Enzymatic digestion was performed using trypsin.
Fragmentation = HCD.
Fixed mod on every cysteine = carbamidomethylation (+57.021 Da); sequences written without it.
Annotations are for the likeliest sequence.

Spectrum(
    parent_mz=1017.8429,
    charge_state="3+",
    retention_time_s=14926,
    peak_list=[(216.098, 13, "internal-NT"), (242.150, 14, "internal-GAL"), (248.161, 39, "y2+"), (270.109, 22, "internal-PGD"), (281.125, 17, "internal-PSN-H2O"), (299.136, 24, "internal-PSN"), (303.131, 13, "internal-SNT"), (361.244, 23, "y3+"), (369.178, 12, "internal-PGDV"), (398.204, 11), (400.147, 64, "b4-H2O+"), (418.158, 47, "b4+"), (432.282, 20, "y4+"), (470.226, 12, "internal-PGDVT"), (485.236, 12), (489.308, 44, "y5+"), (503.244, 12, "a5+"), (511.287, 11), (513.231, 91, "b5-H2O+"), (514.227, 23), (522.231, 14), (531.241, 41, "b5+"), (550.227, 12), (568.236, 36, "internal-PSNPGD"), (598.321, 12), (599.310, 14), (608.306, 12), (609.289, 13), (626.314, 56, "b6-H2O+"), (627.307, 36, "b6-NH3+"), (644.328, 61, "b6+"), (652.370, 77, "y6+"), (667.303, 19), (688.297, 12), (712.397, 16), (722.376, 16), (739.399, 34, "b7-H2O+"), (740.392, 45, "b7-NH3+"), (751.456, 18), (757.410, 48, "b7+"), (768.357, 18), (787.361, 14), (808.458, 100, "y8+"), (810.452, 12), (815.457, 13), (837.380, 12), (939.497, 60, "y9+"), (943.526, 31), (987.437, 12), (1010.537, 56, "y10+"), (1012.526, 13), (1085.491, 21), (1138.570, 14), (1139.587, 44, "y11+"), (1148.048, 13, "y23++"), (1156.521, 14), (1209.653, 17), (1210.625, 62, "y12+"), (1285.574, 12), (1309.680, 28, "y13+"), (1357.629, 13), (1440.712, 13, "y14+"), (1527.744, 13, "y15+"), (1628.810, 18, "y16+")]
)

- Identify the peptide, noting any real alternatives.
  DSNTILLPSNPGDVTSMVAQ[+0.9840]AMGVYGALTK - almost certain